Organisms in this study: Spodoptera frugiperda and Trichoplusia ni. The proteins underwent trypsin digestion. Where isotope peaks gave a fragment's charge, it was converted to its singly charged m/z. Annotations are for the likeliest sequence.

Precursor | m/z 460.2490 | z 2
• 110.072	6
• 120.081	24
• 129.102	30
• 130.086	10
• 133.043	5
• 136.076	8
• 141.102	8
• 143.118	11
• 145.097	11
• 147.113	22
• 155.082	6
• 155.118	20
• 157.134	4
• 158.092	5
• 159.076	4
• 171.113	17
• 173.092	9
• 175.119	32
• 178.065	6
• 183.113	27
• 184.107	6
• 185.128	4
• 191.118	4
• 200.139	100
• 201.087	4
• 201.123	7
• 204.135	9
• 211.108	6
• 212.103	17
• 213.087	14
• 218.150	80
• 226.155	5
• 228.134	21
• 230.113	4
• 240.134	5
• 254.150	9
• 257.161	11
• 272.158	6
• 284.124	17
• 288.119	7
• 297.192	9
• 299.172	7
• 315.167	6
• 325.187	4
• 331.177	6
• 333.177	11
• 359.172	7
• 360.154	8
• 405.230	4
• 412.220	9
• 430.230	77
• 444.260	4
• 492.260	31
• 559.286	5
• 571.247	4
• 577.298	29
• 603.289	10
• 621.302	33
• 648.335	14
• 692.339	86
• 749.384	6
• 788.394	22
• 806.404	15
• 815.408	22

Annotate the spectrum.
147.113  y_1 +K
218.150  y_2 +A
333.177  y_3 +D
430.230  y_4 +P
577.298  y_5 +F
648.335  y_6 +A
749.384  y_7 +T
806.404  y_8 +G
171.113  b_2 +LG
272.158  b_3 +T
129.102  y_1-H2O
130.086  y_1-NH3
200.139  y_2-H2O
201.123  y_2-NH3
315.167  y_3-H2O
412.220  y_4-H2O
559.286  y_5-H2O
788.394  y_8-H2O
254.150  b_3-H2O
325.187  b_4-H2O
143.118  a_2
212.103  internal GTA-H2O
230.113  internal GTA
284.124  internal PDA
360.154  internal FPD
120.081  imm(F)

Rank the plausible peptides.
* LGTAFPDAK | 99%